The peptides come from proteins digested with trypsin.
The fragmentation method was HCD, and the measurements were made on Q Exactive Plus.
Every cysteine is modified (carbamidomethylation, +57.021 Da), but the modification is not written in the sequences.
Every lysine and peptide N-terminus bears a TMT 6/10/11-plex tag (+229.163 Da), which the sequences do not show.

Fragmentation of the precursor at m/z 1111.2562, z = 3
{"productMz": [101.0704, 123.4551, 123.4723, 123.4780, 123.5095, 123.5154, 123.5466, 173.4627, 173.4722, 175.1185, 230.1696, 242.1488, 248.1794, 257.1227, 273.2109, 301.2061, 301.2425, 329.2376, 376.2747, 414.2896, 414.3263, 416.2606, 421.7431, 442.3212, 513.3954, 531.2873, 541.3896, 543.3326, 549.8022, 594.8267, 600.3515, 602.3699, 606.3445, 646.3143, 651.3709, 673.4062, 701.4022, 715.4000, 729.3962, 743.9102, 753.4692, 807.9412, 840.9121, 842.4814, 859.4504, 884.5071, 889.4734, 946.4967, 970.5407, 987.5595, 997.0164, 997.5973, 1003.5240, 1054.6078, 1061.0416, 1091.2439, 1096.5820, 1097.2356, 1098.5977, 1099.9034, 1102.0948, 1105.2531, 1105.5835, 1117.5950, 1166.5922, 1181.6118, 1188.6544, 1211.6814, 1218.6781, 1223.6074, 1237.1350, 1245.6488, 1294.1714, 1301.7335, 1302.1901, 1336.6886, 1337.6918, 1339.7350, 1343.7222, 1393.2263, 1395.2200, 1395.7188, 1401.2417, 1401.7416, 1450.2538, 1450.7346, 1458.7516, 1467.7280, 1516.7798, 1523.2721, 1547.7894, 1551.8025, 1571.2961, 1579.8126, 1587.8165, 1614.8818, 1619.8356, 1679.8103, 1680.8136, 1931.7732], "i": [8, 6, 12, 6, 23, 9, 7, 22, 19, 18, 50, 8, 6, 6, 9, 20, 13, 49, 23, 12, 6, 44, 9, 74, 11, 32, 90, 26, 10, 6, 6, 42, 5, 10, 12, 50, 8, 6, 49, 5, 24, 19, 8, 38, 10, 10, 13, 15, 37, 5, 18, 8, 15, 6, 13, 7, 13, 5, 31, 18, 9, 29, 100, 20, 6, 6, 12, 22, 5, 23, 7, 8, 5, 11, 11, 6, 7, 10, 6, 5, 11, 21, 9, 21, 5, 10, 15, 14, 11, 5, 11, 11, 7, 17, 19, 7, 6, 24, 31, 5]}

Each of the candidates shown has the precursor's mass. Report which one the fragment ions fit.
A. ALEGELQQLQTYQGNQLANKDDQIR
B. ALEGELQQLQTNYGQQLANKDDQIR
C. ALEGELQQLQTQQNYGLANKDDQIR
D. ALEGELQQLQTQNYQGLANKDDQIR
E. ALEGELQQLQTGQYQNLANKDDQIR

Candidate B. Series b and y, matched ions: 30 for A, 32 for B, 29 for C, 30 for D and 29 for E.

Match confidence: 99%
Ions assigned:
ion	m/z
y1	175.1185
y3	416.2606
y4	531.2873
y5	646.3143
y8	1188.6544
y8++	594.8267
y9	1301.7335
y9++	651.3709
y10++	715.4000
y12	1614.8818
y12++	807.9412
y13++	889.4734
y14++	946.4967
y15++	997.0164
y16++	1061.0416
y18++	1181.6118
y19++	1245.6488
y20++	1302.1901
y22++	1395.2200
b1	301.2061
b2	414.2896
b3	543.3326
b4	600.3515
b5	729.3962
b6	842.4814
b7	970.5407
b8	1098.5977
b9	1211.6814
b10	1339.7350
b20++	1343.7222
b21++	1401.2417
b22++	1458.7516
y19-NH3++	1237.1350
y23-H2O++	1450.7346
b22-NH3++	1450.2538
a1	273.2109
a5	701.4022
p-H2O+++	1105.2531
p-NH3+++	1105.5835
int. LQ	242.1488
int. QQ	257.1227
imm Q	101.0704
whole tag	230.1696
y22++ isotope	1395.7188
b21++ isotope	1401.7416